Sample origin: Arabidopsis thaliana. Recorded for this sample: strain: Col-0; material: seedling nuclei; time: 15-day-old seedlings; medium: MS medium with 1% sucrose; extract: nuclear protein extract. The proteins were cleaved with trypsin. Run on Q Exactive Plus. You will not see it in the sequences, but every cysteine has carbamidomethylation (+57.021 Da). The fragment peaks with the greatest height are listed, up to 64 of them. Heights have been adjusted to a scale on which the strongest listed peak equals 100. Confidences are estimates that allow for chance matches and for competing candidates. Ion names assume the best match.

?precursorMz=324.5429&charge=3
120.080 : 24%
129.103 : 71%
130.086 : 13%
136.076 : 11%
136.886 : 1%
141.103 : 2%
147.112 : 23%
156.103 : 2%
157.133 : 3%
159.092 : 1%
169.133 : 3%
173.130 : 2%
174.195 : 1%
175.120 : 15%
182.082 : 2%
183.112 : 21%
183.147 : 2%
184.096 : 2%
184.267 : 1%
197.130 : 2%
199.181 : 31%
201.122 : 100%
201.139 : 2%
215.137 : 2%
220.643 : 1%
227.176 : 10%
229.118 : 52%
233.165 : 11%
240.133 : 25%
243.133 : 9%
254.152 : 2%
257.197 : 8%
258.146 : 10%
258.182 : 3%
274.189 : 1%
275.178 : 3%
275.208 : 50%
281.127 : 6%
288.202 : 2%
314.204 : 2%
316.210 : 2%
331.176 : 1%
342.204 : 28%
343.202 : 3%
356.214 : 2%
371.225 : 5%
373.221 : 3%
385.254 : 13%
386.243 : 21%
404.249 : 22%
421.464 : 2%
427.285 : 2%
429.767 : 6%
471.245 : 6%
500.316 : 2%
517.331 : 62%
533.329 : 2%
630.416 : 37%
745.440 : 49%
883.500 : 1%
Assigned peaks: int LD-CO = 201.122, y1-H2O = 129.103, y4 = 517.331, int LD = 229.118, y2 = 275.208, y6 = 745.440, y5 = 630.416, a2 = 199.181, b3 = 342.204, int EK-H2O = 240.133, y1 = 147.112, y3 = 404.249, y3-H2O = 386.243, y1-NH3 = 130.086, b2 = 227.176, int EK = 258.146, int LE = 243.133, y2-H2O = 257.197, y7^2 = 429.767, int DILE = 471.245, int LEK = 371.225, y2-NH3 = 258.182, y6^2 = 373.221, int LE-CO = 215.137, int ILE = 356.214, y4-NH3 = 500.316, a3 = 314.204
Rank 1: ILDILEKK
Confidence: 98%
PTMs: none; Elemental formula: C45H82N10O13; Calculated monoisotopic mass: 970.6063 Da; Precursor error: +0.6 ppm; Intensity explained: 81%; Measured neutral mass: 970.607 Da